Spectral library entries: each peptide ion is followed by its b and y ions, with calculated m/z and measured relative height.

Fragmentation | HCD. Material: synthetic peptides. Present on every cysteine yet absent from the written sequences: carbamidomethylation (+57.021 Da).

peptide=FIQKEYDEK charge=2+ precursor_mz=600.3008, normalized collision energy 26
147.113 0.294 <y1>
261.160 0.244 <b2>
276.155 1.000 <y2>
389.218 0.140 <b3>
462.727 0.034 <b7^2>
470.225 0.275 <y7^2>
526.767 0.181 <y8^2>
554.246 0.122 <y4>
646.356 0.108 <b5>
683.288 0.177 <y5>
811.383 0.318 <y6>
924.446 0.716 <b7>
939.442 0.665 <y7>
1052.526 0.039 <y8>
1053.489 0.147 <b8>

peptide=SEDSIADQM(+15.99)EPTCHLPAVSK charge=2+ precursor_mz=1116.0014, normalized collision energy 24
234.145 0.243 <y2>
332.109 0.059 <b3>
419.141 0.064 <b4>
501.303 1.000 <y5>
614.387 0.205 <y6>
718.289 0.119 <b7>
757.361 0.080 <y13^2>
814.874 0.090 <y14^2>
850.393 0.268 <y15^2>
906.935 0.119 <y16^2>
950.451 0.451 <y17^2>
999.433 0.198 <b18^2>
1007.964 0.073 <y18^2>
1109.577 0.464 <y10>
1122.426 0.119 <b10>
1238.620 0.070 <y11>
1385.655 0.092 <y12>
1513.714 0.113 <y13>
1617.616 0.081 <b14>
1628.741 0.099 <y14>
1699.778 0.099 <y15>
1730.700 0.359 <b15>

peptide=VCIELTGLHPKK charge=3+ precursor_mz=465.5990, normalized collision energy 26
147.113 0.060 <y1>
255.163 0.010 <y4^2>
260.106 0.439 <b2>
275.208 0.009 <y2>
340.216 0.011 <y6^2>
372.261 0.167 <y3>
373.190 0.034 <b3>
390.740 0.063 <y7^2>
447.282 0.139 <y8^2>
502.233 0.012 <b4>
509.319 0.049 <y4>
511.803 0.266 <y9^2>
568.345 1.000 <y10^2>
615.317 0.009 <b5>
622.404 0.011 <y5>
648.361 0.632 <y11^2>
679.425 0.114 <y6>
780.473 0.180 <y7>
893.557 0.171 <y8>
1022.599 0.120 <y9>

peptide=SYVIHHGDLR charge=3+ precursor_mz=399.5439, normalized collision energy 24
175.119 0.020 <y1>
251.103 0.185 <b2>
288.203 0.207 <y2>
299.159 0.049 <y5^2>
350.171 0.048 <b3>
367.688 0.258 <y6^2>
369.190 0.013 <b6^2>
424.230 0.258 <y7^2>
455.214 0.020 <b8^2>
460.251 0.072 <y4>
473.764 1.000 <y8^2>
555.296 0.112 <y9^2>
597.310 0.109 <y5>
734.369 0.034 <y6>

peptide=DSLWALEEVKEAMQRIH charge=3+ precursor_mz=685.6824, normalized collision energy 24
156.077 0.119 <y1>
316.150 0.082 <b3>
502.230 0.072 <b4>
573.267 0.041 <b5>
620.827 0.057 <y10^2>
684.361 0.042 <y5>
685.348 1.000 <y11^2>
686.343 0.951 <b12^2>
686.351 0.951 <b6>
741.890 0.299 <y12^2>
777.409 0.681 <y13^2>
870.448 0.688 <y14^2>
926.991 0.080 <y15^2>
950.485 0.051 <b16^2>

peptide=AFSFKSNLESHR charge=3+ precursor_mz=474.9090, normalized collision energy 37
175.119 1.000 <y1>
200.109 0.044 <y3^2>
219.113 0.185 <b2>
306.145 0.084 <b3>
312.178 0.124 <y2>
399.210 0.515 <y3>
485.757 0.198 <y8^2>
528.253 0.392 <y4>
641.337 0.156 <y5>
755.379 0.220 <y6>
782.383 0.074 <b7>
842.411 0.853 <y7>
970.506 0.166 <y8>

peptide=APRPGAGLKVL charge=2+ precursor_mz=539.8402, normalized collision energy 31
132.102 0.035 <y1>
231.170 0.113 <y2>
325.198 0.070 <b3>
359.265 0.068 <y3>
424.759 0.154 <b9^2>
474.293 0.853 <b10^2>
504.322 0.045 <y10^2>
607.331 0.124 <b7>
720.415 1.000 <b8>
848.510 0.358 <b9>

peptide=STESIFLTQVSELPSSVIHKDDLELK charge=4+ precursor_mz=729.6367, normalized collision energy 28
147.113 0.046 <y1>
189.087 0.164 <b2>
260.197 0.089 <y2>
318.130 0.041 <b3>
405.162 0.070 <b4>
494.272 0.104 <y13^3>
502.324 0.042 <y4>
518.246 0.115 <b5>
531.966 0.015 <y14^3>
603.991 0.015 <y16^3>
648.862 0.017 <y11^2>
665.314 0.086 <b6>
679.700 0.018 <y18^3>
692.378 0.053 <y12^2>
713.383 0.055 <y19^3>
732.377 0.051 <y6>
740.904 1.000 <y13^2>
797.446 0.229 <y14^2>
800.100 0.033 <y21^3>
805.408 0.016 <b22^3>
860.472 0.039 <y7>
861.967 0.144 <y15^2>
879.446 0.038 <b8>
905.483 0.744 <y16^2>
955.017 0.267 <y17^2>
997.531 0.049 <y8>
1007.504 0.052 <b9>
1019.047 0.058 <y18^2>
1069.571 0.068 <y19^2>
1106.573 0.025 <b10>
1110.615 0.022 <y9>
1193.605 0.021 <b11>
1199.647 0.023 <y21^2>
1480.801 0.031 <y13>

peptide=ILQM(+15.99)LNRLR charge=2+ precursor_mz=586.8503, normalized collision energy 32
175.119 1.000 <y1>
227.175 0.301 <b2>
288.203 0.157 <y2>
336.219 0.075 <y5^2>
355.234 0.168 <b3>
473.766 0.084 <y7^2>
530.308 0.077 <y8^2>
818.466 0.055 <y6>
885.497 0.078 <b7>
946.525 0.053 <y7>

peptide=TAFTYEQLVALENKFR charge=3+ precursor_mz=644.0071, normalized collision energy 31
173.092 0.625 <b2>
175.119 0.368 <y1>
320.160 0.110 <b3>
322.187 0.100 <y2>
403.730 0.046 <y6^2>
439.248 0.072 <y7^2>
450.282 0.038 <y3>
488.782 0.083 <y8^2>
545.324 0.105 <y9^2>
564.325 0.149 <y4>
609.354 0.188 <y10^2>
673.875 0.327 <y11^2>
693.368 0.320 <y5>
755.407 0.586 <y12^2>
805.930 0.511 <y13^2>
806.452 0.731 <y6>
877.489 1.000 <y7>
879.465 0.487 <y14^2>
914.983 0.044 <y15^2>
976.557 0.706 <y8>
1089.641 0.306 <y9>
1217.700 0.139 <y10>
1346.743 0.078 <y11>
1509.806 0.035 <y12>

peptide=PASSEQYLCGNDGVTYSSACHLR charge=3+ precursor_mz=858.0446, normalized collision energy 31
169.097 0.460 <b2>
175.119 0.541 <y1>
256.129 0.326 <b3>
288.203 0.161 <y2>
343.161 0.183 <b4>
372.185 0.111 <y6^2>
415.701 0.072 <y7^2>
425.262 0.128 <y3>
472.204 0.252 <b5>
497.232 0.174 <y8^2>
547.756 0.202 <y9^2>
585.293 0.240 <y4>
600.262 0.388 <b6>
656.330 0.235 <y5>
743.362 0.490 <y6>
763.326 0.347 <b7>
768.847 0.076 <y14^2>
830.394 1.000 <y7>
876.410 0.234 <b8>
993.457 0.522 <y8>
1036.440 0.154 <b9>
1094.505 0.942 <y9>
1193.573 0.117 <y10>

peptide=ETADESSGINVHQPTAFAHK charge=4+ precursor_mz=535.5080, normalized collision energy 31
147.113 0.120 <y1>
231.098 0.090 <b2>
251.642 0.028 <y4^2>
284.172 0.114 <y2>
302.135 0.027 <b3>
355.209 0.085 <y3>
379.205 0.020 <y10^3>
386.211 0.069 <y7^2>
417.162 0.078 <b4>
417.219 0.040 <y11^3>
450.240 0.026 <y8^2>
454.914 0.031 <y12^3>
473.921 0.057 <y13^3>
502.277 0.131 <y4>
502.932 0.073 <y14^3>
518.770 0.366 <y9^2>
531.943 0.054 <y15^3>
546.204 0.073 <b5>
568.304 0.151 <y10^2>
573.314 0.188 <y5>
613.299 0.026 <y17^3>
625.325 1.000 <y11^2>
674.362 0.080 <y6>
681.867 0.217 <y12^2>
710.378 0.584 <y13^2>
753.894 0.368 <y14^2>
771.415 0.475 <y7>
777.290 0.060 <b8>
797.410 0.301 <y15^2>
861.932 0.034 <y16^2>
899.473 0.067 <y8>
919.445 0.045 <y17^2>
1036.532 0.076 <y9>

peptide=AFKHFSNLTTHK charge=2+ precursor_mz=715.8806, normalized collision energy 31
147.113 0.302 <y1>
219.113 0.116 <b2>
284.172 0.360 <y2>
347.208 0.142 <b3>
385.219 0.184 <y3>
484.267 0.172 <b4>
486.267 0.174 <y4>
542.780 0.783 <y9^2>
606.828 0.504 <y10^2>
631.335 0.344 <b5>
642.828 0.346 <b11^2>
713.394 0.156 <y6>
800.426 0.676 <y7>
832.410 0.084 <b7>
947.495 0.863 <y8>
1046.542 0.094 <b9>
1084.553 1.000 <y9>
1147.589 0.184 <b10>
1212.648 0.105 <y10>